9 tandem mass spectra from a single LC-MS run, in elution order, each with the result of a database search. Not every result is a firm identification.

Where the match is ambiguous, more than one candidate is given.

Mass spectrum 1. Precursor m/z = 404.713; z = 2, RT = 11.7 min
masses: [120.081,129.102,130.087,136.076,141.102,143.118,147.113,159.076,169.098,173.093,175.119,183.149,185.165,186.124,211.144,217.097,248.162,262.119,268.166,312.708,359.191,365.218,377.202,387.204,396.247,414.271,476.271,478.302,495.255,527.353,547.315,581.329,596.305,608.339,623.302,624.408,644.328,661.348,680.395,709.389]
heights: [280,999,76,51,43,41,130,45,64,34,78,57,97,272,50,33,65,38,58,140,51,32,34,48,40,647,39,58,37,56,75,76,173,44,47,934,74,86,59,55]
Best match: FNAVETK, probability 90%
Mods: none
Interpreted peaks: {"F immonium": 120.081, "y1-H2O": 129.102, "y1-NH3": 130.087, "y1": 147.113, "y2": 248.162, "b2": 262.119, "y3-H2O": 359.191, "y3": 377.202, "y4": 476.271, "y5": 547.315, "y6-NH3": 644.328, "y6": 661.348}

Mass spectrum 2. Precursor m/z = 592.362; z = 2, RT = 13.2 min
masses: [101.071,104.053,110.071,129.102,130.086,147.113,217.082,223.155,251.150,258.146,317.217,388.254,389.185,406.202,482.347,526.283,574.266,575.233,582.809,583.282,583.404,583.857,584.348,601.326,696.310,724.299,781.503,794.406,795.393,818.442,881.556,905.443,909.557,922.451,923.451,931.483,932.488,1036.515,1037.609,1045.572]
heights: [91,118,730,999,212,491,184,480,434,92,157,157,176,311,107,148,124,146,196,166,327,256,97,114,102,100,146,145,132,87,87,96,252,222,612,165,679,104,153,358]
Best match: RVLLTPTQQK, probability 85%
Mods: none
Interpreted peaks: {"Q immonium": 101.071, "y1-H2O": 129.102, "y1-NH3": 130.086, "y1": 147.113, "y2-NH3": 258.146, "b4": 482.347, "b5": 583.404, "precursor-NH3++": 583.857, "y5": 601.326, "b7": 781.503, "a8": 881.556, "b8": 909.557, "b9": 1037.609}

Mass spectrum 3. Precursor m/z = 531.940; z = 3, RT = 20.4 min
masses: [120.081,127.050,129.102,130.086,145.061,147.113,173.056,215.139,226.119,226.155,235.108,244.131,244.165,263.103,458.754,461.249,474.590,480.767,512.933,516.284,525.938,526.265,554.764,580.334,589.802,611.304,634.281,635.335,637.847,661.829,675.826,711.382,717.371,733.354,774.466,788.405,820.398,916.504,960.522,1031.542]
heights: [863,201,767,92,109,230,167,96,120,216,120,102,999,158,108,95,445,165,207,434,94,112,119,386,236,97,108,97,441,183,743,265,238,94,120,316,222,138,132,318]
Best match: KVVMAFPGGAGYGDPK, probability 30%; TIQLDIQM(+15.99)MRSNK, probability 20%
Interpreted peaks, taking the likeliest candidate: {"F immonium": 120.081, "y1-H2O": 129.102, "y1-NH3": 130.086, "y1": 147.113, "y2-H2O": 226.155, "y2": 244.165, "precursor-H2O+++": 525.938, "precursor-NH3+++": 526.265, "b12++": 589.802, "y13++": 634.281, "b14++": 675.826, "y15++": 733.354}

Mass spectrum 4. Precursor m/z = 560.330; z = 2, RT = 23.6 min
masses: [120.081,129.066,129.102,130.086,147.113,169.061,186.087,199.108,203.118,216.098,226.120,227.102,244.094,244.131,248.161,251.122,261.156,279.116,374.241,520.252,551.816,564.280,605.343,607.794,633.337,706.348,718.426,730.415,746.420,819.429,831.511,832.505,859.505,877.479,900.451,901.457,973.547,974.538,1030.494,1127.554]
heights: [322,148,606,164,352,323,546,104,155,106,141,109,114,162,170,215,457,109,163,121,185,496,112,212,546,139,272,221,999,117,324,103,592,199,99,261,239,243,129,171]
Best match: RSEFIIINK, probability 95%
Mods: none
Interpreted peaks: {"F immonium": 120.081, "y1-H2O": 129.102, "y1-NH3": 130.086, "y1": 147.113, "y2-NH3": 244.131, "y2": 261.156, "y3": 374.241, "b4": 520.252, "precursor-NH3++": 551.816, "a5": 605.343, "b5": 633.337, "a6": 718.426, "b6": 746.420, "a7": 831.511, "b7": 859.505, "b8": 973.547}

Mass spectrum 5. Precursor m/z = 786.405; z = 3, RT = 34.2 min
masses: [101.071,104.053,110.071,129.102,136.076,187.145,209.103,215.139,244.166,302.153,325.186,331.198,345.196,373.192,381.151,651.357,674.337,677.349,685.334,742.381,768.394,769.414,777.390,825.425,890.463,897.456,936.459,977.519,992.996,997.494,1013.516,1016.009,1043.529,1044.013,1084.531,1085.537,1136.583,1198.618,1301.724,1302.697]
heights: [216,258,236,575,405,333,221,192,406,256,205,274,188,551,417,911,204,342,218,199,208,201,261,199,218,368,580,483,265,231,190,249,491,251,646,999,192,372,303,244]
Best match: not identified

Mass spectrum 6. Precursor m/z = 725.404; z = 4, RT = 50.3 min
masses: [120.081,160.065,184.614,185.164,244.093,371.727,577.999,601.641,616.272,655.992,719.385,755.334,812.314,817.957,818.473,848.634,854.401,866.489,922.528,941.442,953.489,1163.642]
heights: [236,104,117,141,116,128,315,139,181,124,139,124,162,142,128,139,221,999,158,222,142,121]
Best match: QMIDQPVELLPGVESVLQKLQSKYR, probability 60%
Interpreted peaks: {"int(DQ)": 244.093, "y15+++": 577.999, "b5": 616.272, "y14++": 817.957, "y15++": 866.489, "b8": 941.442}

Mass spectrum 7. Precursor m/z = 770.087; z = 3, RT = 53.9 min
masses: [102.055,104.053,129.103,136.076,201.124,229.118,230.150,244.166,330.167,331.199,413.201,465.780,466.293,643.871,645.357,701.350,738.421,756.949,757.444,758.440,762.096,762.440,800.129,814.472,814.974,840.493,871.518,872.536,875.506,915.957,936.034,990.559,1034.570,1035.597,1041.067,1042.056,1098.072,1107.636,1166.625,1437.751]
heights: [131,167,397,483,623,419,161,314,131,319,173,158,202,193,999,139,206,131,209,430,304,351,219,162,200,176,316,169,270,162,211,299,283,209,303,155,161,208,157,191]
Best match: DITTEAAVTKLMYLLGTGVSPK, probability 90%
Mods: none
Interpreted peaks: {"E immonium": 102.055, "M immonium": 104.053, "y1-H2O": 129.103, "Y immonium": 136.076, "a2": 201.124, "b2": 229.118, "int(TK)": 230.150, "y2": 244.166, "b3": 330.167, "y3": 331.199, "b4-H2O": 413.201, "y7": 645.357, "y8": 758.440, "y9": 871.518, "y10": 1034.570, "b13": 1437.751}

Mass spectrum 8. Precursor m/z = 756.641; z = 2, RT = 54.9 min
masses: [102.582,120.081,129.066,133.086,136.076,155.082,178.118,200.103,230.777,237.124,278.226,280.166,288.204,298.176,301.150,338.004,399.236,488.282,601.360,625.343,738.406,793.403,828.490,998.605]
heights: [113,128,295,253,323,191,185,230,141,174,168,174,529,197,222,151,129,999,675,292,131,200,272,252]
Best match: unknown

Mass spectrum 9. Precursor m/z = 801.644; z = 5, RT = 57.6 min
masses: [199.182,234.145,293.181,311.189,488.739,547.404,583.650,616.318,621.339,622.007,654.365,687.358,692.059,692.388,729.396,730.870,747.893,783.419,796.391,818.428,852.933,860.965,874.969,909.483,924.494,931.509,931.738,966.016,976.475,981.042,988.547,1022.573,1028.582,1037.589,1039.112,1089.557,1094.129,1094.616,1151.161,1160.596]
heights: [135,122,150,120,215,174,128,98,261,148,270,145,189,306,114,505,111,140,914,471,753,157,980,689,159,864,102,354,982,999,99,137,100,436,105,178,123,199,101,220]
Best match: unassigned

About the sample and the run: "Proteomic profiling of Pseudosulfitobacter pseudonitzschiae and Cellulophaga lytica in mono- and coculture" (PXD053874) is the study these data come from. Organisms in this study: Cellulophaga lytica and Pseudosulfitobacter pseudonitzschiae. The proteins had been digested by trypsin. Instrument used: Orbitrap Exploris 480. Fragmentation used: HCD.